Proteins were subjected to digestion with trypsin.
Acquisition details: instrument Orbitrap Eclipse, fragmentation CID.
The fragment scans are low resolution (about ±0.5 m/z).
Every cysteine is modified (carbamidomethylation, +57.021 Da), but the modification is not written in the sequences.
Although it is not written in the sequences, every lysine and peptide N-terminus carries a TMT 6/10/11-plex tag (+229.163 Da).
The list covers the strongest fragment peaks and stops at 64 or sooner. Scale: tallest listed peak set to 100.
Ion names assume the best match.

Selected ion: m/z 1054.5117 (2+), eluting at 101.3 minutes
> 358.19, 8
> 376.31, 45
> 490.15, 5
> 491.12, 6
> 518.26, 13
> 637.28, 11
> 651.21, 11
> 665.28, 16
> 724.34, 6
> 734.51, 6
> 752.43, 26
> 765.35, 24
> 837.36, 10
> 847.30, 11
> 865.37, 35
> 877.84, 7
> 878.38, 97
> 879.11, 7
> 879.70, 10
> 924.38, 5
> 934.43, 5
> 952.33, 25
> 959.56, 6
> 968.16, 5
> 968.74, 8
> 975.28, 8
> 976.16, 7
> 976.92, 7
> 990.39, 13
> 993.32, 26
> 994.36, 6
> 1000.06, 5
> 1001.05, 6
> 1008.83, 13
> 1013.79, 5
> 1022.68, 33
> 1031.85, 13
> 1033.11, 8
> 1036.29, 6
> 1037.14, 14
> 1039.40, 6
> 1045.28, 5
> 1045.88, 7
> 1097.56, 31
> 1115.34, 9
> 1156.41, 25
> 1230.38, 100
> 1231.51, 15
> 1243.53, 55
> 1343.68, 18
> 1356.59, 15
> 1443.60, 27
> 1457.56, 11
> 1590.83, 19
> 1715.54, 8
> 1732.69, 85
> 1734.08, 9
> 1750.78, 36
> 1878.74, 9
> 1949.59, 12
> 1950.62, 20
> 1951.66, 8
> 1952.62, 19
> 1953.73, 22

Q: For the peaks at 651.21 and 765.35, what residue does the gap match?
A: The two peaks differ by 114.14; this matches asparagine (N), residue mass 114.04.

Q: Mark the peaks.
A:
y1 +K: 376.31
y2 +D: 491.12
y3 +C: 651.21
y4 +N: 765.35
y5 +L: 878.38
y6 +D: 993.32
y7 +Y: 1156.41
y8 +S: 1243.53
y9 +L: 1356.59
y10 +S: 1443.60
y11 +F: 1590.83
y12 +C: 1750.78
b1 +Q: 358.19
b2 +C: 518.26
b3 +F: 665.28
b4 +S: 752.43
b5 +L: 865.37
b6 +S: 952.33
b7 +Y: 1115.34
b8 +D: 1230.38
b9 +L: 1343.68
b10 +N: 1457.56
b12 +CD: 1732.69
y6-H2O: 975.28
b5-H2O: 847.30
b6-H2O: 934.43
b7-H2O: 1097.56
a2: 490.15
a3: 637.28
a4: 724.34
a5: 837.36
a6: 924.38
y6 13C: 994.36
b8 13C: 1231.51

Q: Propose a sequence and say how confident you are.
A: QCFSLSYDLNCDK
P(correct): 99%

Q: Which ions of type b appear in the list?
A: b1, b2, b3, b4, b5, b6, b7, b8, b9, b10 and b12.

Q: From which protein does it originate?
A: Mitofusin-2 (Mfn2, Q80U63), residues 520 to 532.